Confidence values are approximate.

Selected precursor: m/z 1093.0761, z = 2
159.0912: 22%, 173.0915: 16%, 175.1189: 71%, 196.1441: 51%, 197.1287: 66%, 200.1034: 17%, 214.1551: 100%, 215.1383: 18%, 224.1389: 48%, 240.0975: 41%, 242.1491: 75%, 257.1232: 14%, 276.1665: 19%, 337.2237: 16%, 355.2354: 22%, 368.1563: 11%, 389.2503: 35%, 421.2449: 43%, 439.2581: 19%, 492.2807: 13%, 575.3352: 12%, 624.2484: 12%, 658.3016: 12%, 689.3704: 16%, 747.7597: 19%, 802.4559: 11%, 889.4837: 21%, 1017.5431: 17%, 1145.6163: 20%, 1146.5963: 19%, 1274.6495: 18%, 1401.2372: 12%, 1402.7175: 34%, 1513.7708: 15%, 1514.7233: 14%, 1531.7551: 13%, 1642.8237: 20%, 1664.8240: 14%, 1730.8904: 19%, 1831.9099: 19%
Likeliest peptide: QLITAQQQEQQSLNWLTR
ID confidence: 0.50
Alternatives: QLLTAQQQEQQSLNWLTR [0.50]
Neutral mass: 2184.138 Da
Fragment ions for the leading candidate: y1+ 175.1189 | y2+ 276.1665 | y3+ 389.2503 | y4+ 575.3352 | y5+ 689.3704 | y6+ 802.4559 | y7+ 889.4837 | y8+ 1017.5431 | y9+ 1145.6163 | y10+ 1274.6495 | y11+ 1402.7175 | b2+ 242.1491 | b3+ 355.2354 | b2-H2O+ 224.1389 | b3-H2O+ 337.2237 | b4-NH3+ 439.2581 | a2+ 214.1551 | int TA 173.0915 | int IT-H2O 197.1287 | int AQ 200.1034 | int IT 215.1383 | int QQ 257.1232 | immonium W 159.0912

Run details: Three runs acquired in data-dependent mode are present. The peptides come from proteins digested with trypsin. Dissociation method: HCD.